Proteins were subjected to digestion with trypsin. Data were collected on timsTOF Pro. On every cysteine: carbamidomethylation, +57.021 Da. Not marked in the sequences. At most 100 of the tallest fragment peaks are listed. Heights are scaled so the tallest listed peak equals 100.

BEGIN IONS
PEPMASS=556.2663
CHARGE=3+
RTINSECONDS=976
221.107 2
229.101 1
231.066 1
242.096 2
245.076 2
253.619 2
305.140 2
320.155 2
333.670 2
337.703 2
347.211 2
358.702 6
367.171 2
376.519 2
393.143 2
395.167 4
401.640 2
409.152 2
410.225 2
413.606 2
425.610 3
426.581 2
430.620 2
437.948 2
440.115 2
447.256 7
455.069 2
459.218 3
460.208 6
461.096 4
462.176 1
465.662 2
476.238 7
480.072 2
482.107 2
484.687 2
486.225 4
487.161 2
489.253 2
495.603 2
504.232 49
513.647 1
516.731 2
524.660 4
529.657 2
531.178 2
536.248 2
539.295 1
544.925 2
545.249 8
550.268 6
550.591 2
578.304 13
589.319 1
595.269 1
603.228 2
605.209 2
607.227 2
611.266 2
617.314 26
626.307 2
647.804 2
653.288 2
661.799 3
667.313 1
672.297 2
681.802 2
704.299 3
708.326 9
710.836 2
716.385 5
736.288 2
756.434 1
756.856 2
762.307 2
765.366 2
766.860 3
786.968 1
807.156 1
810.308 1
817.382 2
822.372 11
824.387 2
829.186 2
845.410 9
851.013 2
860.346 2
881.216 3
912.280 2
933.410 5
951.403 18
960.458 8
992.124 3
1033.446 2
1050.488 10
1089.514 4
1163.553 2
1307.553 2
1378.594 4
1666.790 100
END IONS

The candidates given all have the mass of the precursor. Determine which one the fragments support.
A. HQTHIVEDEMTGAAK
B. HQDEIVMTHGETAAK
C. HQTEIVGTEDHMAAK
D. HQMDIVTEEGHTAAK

HQTHIVEDEMTGAAK, listed as A.

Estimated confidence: 99%
Peak identities:
1666.790 → prec
504.232 → b4
617.314 → b5
951.403 → y9
578.304 → y6
822.372 → y8
1050.488 → y10
845.410 → b7
960.458 → b8
545.249 → b9^2+
447.256 → y5
476.238 → a4
358.702 → b6^2+
550.268 → prec-H2O^3+
933.410 → y9-H2O
716.385 → b6
1089.514 → b9
486.225 → b4-H2O
1378.594 → b12
367.171 → b3
550.591 → prec-NH3^3+
536.248 → b9-H2O^2+
1163.553 → y11
516.731 → y10-H2O^2+
245.076 → int(ED)
756.856 → y14-NH3^2+
1033.446 → y10-NH3
765.366 → y14^2+
589.319 → a5